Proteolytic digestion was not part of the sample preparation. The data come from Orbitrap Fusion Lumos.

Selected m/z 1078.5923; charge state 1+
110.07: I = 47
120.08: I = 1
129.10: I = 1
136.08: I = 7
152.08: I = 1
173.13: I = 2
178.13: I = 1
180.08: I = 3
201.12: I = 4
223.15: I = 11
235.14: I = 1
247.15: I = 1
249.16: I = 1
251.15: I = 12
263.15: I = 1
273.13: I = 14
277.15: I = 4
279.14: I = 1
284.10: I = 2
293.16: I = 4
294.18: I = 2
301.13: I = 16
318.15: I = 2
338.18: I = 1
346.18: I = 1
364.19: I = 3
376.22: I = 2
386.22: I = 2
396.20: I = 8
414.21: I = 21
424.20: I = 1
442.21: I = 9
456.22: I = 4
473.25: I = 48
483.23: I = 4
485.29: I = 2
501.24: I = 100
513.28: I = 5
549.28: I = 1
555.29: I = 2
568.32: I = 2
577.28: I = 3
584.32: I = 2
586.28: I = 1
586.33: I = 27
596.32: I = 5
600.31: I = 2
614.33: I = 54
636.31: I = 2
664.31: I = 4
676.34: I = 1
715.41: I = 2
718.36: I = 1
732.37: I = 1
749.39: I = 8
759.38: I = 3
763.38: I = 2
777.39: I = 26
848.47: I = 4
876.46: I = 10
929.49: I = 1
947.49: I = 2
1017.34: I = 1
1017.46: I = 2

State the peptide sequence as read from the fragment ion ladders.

The precursor sits at m/z 1078.5923 with charge 1+, so the neutral mass is 1077.585 Da.

Reading from the N-terminal end, the b series starts at a proton (1.007):
b2 201.12: +200.11 = a gap consistent with L/I + S, or T + V
b3 364.19: +163.07 = Y
b4 501.24: +137.05 = H
b5 614.33: +113.09 = L/I
b6 777.39: +163.06 = Y
b7 876.46: +99.07 = V
b8 947.49: +71.03 = A
From the last b ion to the whole peptide (MH+ - H2O): 113.09 = L/I

These singly charged ions give only part of the sequence: [200.11 Da]YHLYVAL. Any L could be I.

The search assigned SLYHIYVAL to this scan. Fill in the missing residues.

The gap of 200.11 is SL, calculated 200.116.
The peptide's calculated mass is 1077.586 Da.

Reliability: firm
Labelled peaks:
110.07	immonium H
136.08	immonium Y
173.13	a2
201.12	b2
223.15	internal HI-CO
249.16	internal LY-CO
251.15	internal HI
273.13	internal YH-CO
277.15	internal LY
301.13	internal YH
364.19	b3
376.22	internal IYV
414.21	internal LYH
473.25	a4
483.23	b4-H2O
501.24	b4
513.28	internal HIYV
577.28	internal YHIY
586.33	a5
596.32	b5-H2O
614.33	b5
715.41	y6
749.39	a6
759.38	b6-H2O
777.39	b6
848.47	a7
876.46	b7
929.49	b8-H2O
947.49	b8